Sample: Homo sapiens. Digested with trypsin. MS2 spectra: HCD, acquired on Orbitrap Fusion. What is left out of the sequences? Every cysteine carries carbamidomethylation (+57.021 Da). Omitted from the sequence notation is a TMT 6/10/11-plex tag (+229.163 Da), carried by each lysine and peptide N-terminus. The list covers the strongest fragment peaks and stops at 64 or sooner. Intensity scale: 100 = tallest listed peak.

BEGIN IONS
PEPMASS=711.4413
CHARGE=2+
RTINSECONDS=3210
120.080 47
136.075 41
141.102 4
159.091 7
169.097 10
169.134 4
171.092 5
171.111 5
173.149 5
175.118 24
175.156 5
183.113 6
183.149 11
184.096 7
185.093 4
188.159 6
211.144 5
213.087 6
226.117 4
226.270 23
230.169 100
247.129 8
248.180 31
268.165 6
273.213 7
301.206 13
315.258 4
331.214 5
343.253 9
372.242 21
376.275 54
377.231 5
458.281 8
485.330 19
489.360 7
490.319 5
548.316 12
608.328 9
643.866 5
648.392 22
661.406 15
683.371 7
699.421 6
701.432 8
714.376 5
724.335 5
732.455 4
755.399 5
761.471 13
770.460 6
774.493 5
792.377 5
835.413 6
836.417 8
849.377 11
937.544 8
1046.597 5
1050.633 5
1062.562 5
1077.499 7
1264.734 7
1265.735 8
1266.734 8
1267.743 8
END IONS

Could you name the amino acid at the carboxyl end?
It is lysine (K).

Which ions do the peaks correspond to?
y1 +K 376.275
y3 +GD 548.316
y4 +L 661.406
y4^2 331.214
y5 +I 774.493
y6 +Y 937.544
y7 +L 1050.633
b1 +A 301.206
b2 +A 372.242
b3 +L 485.330
b4 +Y 648.392
b5 +I 761.471
b8 +LGD 1046.597
a1 273.213
imm(Y) 136.075
whole tag 230.169

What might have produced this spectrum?
AALYILGDK
Estimated confidence: 0.99

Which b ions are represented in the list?
b1, b2, b3, b4, b5 and b8.

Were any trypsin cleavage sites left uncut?
No, none.